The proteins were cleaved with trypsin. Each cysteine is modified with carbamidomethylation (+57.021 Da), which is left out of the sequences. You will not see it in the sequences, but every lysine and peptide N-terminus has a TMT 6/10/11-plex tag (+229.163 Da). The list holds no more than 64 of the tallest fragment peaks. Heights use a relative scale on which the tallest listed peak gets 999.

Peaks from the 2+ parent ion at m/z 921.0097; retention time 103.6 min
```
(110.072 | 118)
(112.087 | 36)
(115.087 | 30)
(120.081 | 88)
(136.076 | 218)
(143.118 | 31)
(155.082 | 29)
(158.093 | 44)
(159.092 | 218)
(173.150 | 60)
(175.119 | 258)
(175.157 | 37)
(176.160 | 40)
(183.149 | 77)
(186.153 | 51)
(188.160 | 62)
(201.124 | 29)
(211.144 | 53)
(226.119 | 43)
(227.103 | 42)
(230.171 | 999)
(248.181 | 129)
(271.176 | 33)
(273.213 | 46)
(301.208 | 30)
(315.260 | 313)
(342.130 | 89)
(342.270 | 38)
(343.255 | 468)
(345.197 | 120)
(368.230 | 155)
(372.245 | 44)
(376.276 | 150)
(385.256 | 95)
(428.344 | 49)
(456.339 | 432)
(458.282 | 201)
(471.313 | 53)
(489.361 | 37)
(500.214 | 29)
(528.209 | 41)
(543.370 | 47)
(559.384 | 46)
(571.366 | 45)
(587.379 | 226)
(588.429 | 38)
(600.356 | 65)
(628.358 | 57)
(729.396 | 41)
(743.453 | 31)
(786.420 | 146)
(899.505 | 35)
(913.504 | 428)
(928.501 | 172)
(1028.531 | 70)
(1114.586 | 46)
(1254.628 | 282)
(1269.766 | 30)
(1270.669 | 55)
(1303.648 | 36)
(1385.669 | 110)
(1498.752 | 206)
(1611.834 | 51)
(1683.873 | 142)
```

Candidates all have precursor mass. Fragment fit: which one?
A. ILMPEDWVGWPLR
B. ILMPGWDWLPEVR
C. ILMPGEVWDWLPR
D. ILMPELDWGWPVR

Selected: A, ILMPEDWVGWPLR.

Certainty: 99%
Annotation: 175.119 -> y_1, 385.256 -> y_3, 628.358 -> y_5, 913.504 -> y_7, 1028.531 -> y_8, 1254.628 -> y_10, 1385.669 -> y_11, 1498.752 -> y_12, 343.255 -> b_1, 456.339 -> b_2, 587.379 -> b_3, 928.501 -> b_6, 1114.586 -> b_7, 1270.669 -> b_9, 158.093 -> y_1-NH3, 271.176 -> y_2-NH3, 368.230 -> y_3-NH3, 315.260 -> a_1, 428.344 -> a_2, 559.384 -> a_3, 183.149 -> int PL-CO, 211.144 -> int PL, 227.103 -> int PE, 342.130 -> int PED, 528.209 -> int PEDW, 112.087 -> imm R-NH3, 159.092 -> imm W, 230.171 -> cleaved tag